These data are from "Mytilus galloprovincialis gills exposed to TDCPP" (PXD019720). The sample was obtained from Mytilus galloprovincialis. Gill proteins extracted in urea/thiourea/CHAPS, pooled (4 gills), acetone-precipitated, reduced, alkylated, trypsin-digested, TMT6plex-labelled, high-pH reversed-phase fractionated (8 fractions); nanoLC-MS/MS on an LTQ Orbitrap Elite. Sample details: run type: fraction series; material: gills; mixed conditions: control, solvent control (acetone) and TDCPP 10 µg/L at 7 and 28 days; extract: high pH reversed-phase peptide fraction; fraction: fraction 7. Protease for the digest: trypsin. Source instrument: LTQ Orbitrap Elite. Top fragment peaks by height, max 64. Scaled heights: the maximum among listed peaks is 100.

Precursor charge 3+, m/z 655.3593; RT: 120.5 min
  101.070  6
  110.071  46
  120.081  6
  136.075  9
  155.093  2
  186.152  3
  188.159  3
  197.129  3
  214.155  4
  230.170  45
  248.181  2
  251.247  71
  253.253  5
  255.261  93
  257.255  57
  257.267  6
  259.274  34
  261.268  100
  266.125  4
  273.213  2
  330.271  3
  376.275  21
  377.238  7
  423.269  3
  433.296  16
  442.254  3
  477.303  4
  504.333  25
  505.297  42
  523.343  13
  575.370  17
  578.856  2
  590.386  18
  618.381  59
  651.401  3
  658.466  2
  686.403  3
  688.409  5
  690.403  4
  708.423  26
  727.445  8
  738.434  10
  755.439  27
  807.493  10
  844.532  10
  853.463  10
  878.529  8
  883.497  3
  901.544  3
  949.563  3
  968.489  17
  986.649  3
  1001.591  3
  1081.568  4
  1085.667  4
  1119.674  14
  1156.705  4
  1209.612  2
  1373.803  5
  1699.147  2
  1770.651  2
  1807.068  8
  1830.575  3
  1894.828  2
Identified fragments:
mz,ion
618.381,b3
110.071,H immonium
230.170,cleaved tag
505.297,b2
755.439,b4
504.333,y3
376.275,y1
590.386,a3
575.370,y4
968.489,y7
433.296,y2
738.434,y5
853.463,y6
136.075,Y immonium
727.445,a4
377.238,b1
101.070,Q immonium
120.081,F immonium
1081.568,y8
477.303,a2
883.497,b5
442.254,b5++
Top candidate: [TMT6plex]-FQLHQIDDYAAGK[TMT6plex]
P(correct): 0.75
Measured neutral mass: 1963.056 Da